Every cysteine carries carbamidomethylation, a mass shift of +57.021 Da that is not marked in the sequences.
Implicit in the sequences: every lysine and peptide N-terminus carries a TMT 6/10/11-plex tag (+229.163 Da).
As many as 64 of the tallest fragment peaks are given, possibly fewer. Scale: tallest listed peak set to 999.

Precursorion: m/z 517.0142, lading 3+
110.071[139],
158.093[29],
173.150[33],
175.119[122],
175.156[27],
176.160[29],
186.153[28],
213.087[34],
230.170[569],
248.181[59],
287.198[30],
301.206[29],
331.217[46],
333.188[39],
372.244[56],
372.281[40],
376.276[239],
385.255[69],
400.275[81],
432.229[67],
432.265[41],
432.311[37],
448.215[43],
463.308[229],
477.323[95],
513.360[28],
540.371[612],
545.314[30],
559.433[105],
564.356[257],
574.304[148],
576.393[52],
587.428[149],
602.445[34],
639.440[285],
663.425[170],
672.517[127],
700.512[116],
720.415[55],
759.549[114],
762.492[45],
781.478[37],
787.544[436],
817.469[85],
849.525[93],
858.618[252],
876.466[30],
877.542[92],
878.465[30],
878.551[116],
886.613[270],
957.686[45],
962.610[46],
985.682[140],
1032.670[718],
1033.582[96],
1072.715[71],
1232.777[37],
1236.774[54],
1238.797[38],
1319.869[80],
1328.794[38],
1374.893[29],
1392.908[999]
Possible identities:
- KISVVSTK (confidence 99%)
Elemental formula: C62[13C]12H132N13[15N]3O18; Calculated monoisotopic mass: 1548.0219 Da; Precursor error: -0.7 ppm; Matched intensity: 40%; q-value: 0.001; From protein: Isoform 4 of Apoptotic chromatin condensation inducer in the nucleus (ACIN1, Q9UKV3-5); Position in protein: 823-830; Neutral mass: 1548.021 Da; Order not fixed by the main ion series: none
Marked peaks: y1 +K 376.276, y2 +T 477.323, y3 +S 564.356, y4 +V 663.425, y5 +V 762.492, y6 +S 849.525, y7 +I 962.610, b1 +K 587.428, b2 +I 700.512, b3 +S 787.544, b4 +V 886.613, b5 +V 985.682, b6 +S 1072.715, a1 559.433, a2 672.517, a3 759.549, a4 858.618, a5 957.686, intact tag 230.170

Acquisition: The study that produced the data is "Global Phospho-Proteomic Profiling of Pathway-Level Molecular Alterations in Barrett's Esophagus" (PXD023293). The sample analysed here came from Homo sapiens. Recorded for this sample: material: esophageal biopsy; multiplexed: Barrett's esophagus, paired adjacent normal and non-Barrett's control biopsies. Enzyme: trypsin. Which instrument? Q Exactive HF-X. The peak lists were processed by MaxQuant, which moves fragments of known charge to their 1+ m/z.